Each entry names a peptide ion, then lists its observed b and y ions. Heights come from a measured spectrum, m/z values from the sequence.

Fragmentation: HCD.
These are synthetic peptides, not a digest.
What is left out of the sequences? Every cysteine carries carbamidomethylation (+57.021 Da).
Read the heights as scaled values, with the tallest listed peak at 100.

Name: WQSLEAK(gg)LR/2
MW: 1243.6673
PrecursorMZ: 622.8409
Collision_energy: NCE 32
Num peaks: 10
175.119 14 y1
288.203 6 y2
315.145 12 b2
402.177 5 b3
530.341 6 y3
601.378 21 y4
730.421 22 y5
843.505 20 y6
930.537 100 y7
1058.595 11 y8

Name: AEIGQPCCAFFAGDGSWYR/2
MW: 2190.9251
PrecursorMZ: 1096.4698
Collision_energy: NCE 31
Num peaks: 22
175.119 18 y1
201.087 49 b2
314.171 24 b3
338.182 9 y2
371.193 12 b4
499.251 11 b5
524.262 5 y3
611.294 6 y4
668.315 100 y5
783.342 21 y6
798.822 4 y13^2
840.363 48 y7
847.348 37 y14^2
911.401 49 y8
1058.469 51 y9
1134.471 3 b10
1205.537 35 y10
1276.575 22 y11
1436.605 22 y12
1596.636 11 y13
1693.689 99 y14
1878.769 5 y16

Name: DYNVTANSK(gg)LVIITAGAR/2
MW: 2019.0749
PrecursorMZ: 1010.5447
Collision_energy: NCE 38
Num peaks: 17
175.119 43 y1
279.098 69 b2
303.178 15 y3
374.215 35 y4
393.140 83 b3
475.262 54 y5
492.209 19 b4
588.346 66 y6
701.430 74 y7
800.499 78 y8
913.583 100 y9
1155.721 41 y10
1242.753 52 y11
1356.796 76 y12
1427.833 52 y13
1528.881 86 y14
1627.949 19 y15

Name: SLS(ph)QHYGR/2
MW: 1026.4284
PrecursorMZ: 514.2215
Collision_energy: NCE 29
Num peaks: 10
175.119 18 y1
201.123 23 b2
232.140 36 y2
266.635 10 y4^2
330.664 19 y5^2
395.204 87 y3
414.163 20 y6^2
532.263 100 y4
660.321 100 y5
827.320 19 y6

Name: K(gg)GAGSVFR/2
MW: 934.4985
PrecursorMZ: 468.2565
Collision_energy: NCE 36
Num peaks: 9
175.119 15 y1
300.167 3 b2
322.187 7 y2
371.204 3 b3
421.256 3 y3
508.288 6 y4
565.309 27 y5
636.346 38 y6
693.368 100 y7

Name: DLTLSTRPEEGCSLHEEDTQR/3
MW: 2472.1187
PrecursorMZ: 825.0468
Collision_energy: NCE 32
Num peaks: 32
175.119 25 y1
229.118 55 b2
330.166 45 b3
404.225 75 y3
457.702 90 y7^2
514.244 10 y8^2
519.252 25 y4
557.760 10 y9^2
648.295 40 y5
666.286 20 y11^2
730.807 10 y12^2
777.337 100 y6
843.855 20 y14^2
848.902 20 b15^2
913.423 20 b16^2
914.396 100 y7
921.905 10 y15^2
972.429 30 y16^2
977.944 10 b17^2
1013.526 10 b9
1015.945 80 y17^2
1027.480 15 y8
1035.458 25 b18^2
1072.487 80 y18^2
1085.981 5 b19^2
1114.512 30 y9
1123.011 95 y19^2
1142.569 10 b10
1199.590 10 b11
1331.564 10 y11
1446.653 15 b13
1559.737 30 b14

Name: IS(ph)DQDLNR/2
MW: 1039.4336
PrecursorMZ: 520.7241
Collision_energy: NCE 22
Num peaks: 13
175.119 22 y1
281.090 34 b2
289.162 38 y2
323.169 7 y5^2
380.683 6 y6^2
396.117 6 b3
402.246 61 y3
517.273 73 y4
524.175 7 b4
639.202 9 b5
645.331 59 y5
760.358 70 y6
927.357 100 y7

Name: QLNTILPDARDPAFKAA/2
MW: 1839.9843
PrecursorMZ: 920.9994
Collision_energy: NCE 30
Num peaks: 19
242.150 25 b2
289.187 20 y3
356.193 10 b3
436.255 10 y4
457.241 26 b4
507.293 11 y5
570.325 14 b5
604.345 30 y6
683.409 10 b6
800.428 5 y15^2
876.476 18 b16^2
946.510 52 y9
1158.590 100 y11
1237.654 27 b11
1271.674 55 y12
1384.758 11 y13
1485.806 9 y14
1552.812 10 b14
1599.849 12 y15

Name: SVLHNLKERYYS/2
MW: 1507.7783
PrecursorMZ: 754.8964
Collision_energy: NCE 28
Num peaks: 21
187.108 22 b2
269.113 3 y2
300.192 5 b3
437.251 28 b4
539.312 19 b9^2
551.294 16 b5
588.278 12 y4
605.304 100 y9^2
620.844 23 b10^2
661.846 85 y10^2
664.378 15 b6
702.375 76 b11^2
711.380 19 y11^2
717.320 17 y5
792.473 3 b7
845.415 27 y6
921.515 5 b8
958.499 24 y7
1072.542 55 y8
1209.601 22 y9
1322.685 9 y10

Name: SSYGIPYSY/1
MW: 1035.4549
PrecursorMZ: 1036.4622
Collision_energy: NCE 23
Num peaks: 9
395.156 7 b4
508.240 9 b5
529.229 100 y4
605.293 1 b6
642.313 1 y5
699.335 1 y6
768.356 4 b7
855.388 5 b8
862.398 2 y7

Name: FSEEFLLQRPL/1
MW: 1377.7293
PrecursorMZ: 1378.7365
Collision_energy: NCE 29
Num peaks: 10
385.256 8 y3
493.193 7 b4
513.314 8 y4
640.261 11 b5
753.345 23 b6
866.429 16 b7
886.551 41 y7
994.488 8 b8
1015.594 31 y8
1150.589 100 b9